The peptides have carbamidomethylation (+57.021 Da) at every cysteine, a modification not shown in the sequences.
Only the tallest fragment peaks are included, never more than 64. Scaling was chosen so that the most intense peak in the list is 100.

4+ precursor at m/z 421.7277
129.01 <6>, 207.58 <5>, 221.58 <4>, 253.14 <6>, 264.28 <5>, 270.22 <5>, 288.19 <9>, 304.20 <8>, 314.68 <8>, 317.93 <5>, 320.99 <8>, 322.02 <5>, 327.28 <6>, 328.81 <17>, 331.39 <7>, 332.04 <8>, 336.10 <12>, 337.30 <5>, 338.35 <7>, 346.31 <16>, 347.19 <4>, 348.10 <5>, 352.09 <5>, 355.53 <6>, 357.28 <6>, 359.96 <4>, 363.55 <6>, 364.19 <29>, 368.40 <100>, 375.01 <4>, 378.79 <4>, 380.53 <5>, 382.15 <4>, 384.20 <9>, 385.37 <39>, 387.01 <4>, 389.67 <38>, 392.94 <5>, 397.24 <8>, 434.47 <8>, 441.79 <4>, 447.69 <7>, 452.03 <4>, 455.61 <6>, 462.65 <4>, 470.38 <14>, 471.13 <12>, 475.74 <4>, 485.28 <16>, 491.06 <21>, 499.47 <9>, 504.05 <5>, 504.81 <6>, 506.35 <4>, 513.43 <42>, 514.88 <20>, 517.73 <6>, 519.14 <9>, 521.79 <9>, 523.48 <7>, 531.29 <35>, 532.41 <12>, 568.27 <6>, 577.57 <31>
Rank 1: VDRREPNTGKNLRE (confidence 0.99)
Chemical formula: C68H118N26O24 | Mass error: +0.3 ppm | Share of listed intensity explained: 29% | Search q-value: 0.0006 | Neutral mass: 1682.882 Da | Residues the ladder does not order: V1-E5, P6-N7, T8-G9, N11-L12, R13-E14
Ions assigned: 304.20 y(2), 328.81 b(5)²⁺, 385.37 b(10)³⁺, 434.47 b(7)²⁺, 513.43 b(9)²⁺, 514.88 y(9)²⁺, 531.29 y(4), 532.41 y(4) M+1, 577.57 b(10)²⁺

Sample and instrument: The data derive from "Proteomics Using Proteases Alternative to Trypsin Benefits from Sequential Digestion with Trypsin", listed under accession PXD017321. Sample origin: Schizosaccharomyces pombe OY26. Spectra from LTQ Orbitrap Elite, fragmentation method CID. MS2 resolution: low (0.5 m/z tolerance).